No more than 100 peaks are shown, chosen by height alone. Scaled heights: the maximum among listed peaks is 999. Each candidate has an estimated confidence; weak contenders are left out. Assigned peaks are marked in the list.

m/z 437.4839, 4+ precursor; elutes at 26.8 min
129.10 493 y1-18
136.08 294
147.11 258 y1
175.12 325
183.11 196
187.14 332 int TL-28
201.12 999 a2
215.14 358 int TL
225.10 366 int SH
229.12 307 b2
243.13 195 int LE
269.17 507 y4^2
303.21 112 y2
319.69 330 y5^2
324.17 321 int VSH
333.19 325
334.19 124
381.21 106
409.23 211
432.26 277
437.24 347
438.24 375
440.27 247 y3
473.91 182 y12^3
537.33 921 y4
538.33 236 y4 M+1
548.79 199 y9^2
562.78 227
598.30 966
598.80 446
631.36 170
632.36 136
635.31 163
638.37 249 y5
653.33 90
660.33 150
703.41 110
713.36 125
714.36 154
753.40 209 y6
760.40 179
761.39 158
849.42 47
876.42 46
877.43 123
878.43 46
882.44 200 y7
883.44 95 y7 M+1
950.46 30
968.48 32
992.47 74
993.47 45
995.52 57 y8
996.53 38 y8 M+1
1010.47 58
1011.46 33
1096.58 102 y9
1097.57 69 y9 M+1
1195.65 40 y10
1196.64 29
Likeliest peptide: VEVSHVTLEDTPHRK
Probability: 0.99
Modified residues: none; Theoretical neutral mass: 1745.9060 Da; Mass error: +0.3 ppm; Bonds covered: 12 of 14; Protein match: Zinc finger CCCH domain-containing protein 13 (Zc3h13, E9Q784); Organism: Mus musculus

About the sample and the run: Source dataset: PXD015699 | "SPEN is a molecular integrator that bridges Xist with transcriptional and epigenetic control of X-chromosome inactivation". The sample originates from Mus musculus. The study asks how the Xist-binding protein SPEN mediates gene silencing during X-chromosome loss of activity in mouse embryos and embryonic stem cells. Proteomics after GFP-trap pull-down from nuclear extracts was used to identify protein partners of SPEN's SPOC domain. Enzymatic digestion was performed using trypsin. Acquired on Q Exactive HF-X with HCD.